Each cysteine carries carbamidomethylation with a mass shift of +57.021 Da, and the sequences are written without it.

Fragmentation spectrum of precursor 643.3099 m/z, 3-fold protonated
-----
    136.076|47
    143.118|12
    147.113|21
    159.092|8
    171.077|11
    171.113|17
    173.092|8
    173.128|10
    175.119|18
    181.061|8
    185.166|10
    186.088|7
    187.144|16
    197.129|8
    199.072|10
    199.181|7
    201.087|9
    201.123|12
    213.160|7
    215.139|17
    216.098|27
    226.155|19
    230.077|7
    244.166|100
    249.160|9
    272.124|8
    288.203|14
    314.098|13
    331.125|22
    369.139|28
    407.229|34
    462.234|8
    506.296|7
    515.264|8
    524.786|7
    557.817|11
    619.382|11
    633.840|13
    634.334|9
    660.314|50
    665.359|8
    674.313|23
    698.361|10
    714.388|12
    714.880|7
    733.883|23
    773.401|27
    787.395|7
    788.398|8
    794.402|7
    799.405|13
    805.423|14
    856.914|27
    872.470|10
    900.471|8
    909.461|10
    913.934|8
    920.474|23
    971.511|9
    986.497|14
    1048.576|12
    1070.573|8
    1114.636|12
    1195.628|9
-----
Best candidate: TNDMAEAFKDADIVYPK
Confidence: 99%
Modifications: none | Bond coverage: 14 of 16 | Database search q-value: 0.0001 | Order not fixed by the main ion series: D10-D12
Matched peaks: 136.076 immonium Y, 147.113 y_1, 173.092 internal AE-CO, 185.166 internal IV-CO, 199.072 b_2-NH3, 201.087 internal AE, 213.160 internal IV, 216.098 b_2, 226.155 y_2-H2O, 230.077 internal ND, 244.166 y_2, 272.124 internal AEA, 314.098 b_3-NH3, 331.125 b_3, 407.229 y_3, 462.234 internal AFKD, 506.296 y_4, 524.786 y_9++, 619.382 y_5, 633.840 y_11++, 698.361 y_12++, 733.883 y_13++, 799.405 y_14++, 856.914 y_15++, 913.934 y_16++, 920.474 y_8, 1048.576 y_9, 1195.628 y_10

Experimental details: Digestion protease: trypsin.